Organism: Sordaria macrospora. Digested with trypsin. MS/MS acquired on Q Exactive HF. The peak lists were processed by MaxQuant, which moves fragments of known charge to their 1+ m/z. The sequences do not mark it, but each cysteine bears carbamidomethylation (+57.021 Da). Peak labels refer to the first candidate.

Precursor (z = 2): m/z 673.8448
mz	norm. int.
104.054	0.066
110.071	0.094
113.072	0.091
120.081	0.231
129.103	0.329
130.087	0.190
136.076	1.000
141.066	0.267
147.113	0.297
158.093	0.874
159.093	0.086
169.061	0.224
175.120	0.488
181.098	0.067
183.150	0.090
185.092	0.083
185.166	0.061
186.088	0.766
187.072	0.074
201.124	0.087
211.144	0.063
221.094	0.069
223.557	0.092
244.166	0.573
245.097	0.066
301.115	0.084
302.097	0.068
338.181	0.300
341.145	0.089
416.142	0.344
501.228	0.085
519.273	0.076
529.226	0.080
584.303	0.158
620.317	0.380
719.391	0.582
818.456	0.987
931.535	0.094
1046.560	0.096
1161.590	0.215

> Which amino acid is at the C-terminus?
Residue: arginine (R).

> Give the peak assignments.
  175.120 y1
  519.273 y4
  620.317 y5
  719.391 y6
  818.456 y7
  931.535 y8
  1046.560 y9
  1161.590 y10
  186.088 b2
  301.115 b3
  416.142 b4
  529.226 b5
  169.061 b2-17
  158.093 a2
  501.228 a5
  187.072 AD internal
  201.124 VT internal
  302.097 ADD internal

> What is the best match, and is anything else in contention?
NADDIVVTCALR
Confidence: strong

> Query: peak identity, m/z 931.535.
m/z 931.535: y8, the last 8 residues (IVVTCALR), charge 1+.